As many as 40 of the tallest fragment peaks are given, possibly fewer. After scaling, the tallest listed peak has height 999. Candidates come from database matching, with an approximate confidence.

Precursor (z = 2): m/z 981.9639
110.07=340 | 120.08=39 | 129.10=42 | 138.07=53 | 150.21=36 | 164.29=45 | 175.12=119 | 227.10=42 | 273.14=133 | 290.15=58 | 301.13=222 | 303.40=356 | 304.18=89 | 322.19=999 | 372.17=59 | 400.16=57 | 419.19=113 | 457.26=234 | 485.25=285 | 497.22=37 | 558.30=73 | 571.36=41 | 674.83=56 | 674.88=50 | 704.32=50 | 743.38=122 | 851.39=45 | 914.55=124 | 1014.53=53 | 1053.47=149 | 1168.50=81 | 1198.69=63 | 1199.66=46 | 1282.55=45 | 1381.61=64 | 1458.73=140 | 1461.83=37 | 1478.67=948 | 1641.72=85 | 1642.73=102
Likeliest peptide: LAHYPVNDAMFGLDEDR
Probability correct: 99%
Monoisotopic mass: 1961.8942 Da
Share of listed intensity explained: 74%
From protein: Isovaleryl-CoA dehydrogenase, mitochondrial (Ivd, Q9VSL9)
Residues: 27-43
Organism: Drosophila melanogaster
Neutral mass: 1961.913 Da
Order not shown by the fragments: L1-H3, A9-M10, G12-D14
Annotated peaks: 110.07 Imm-H, 120.08 Imm-F, 175.12 y1, 273.14 int(HY-28), 290.15 y2, 301.13 int(HY), 304.18 b3-18, 322.19 b3, 372.17 int(AHY), 419.19 y3, 457.26 a4, 485.25 b4, 704.32 y6, 851.39 y7, 1053.47 y9, 1168.50 y10, 1282.55 y11, 1381.61 y12, 1478.67 y13, 1641.72 y14, 1642.73 y14 13C

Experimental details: Derived from Drosophila melanogaster. Digestion enzyme: trypsin. The method of fragmentation was HCD.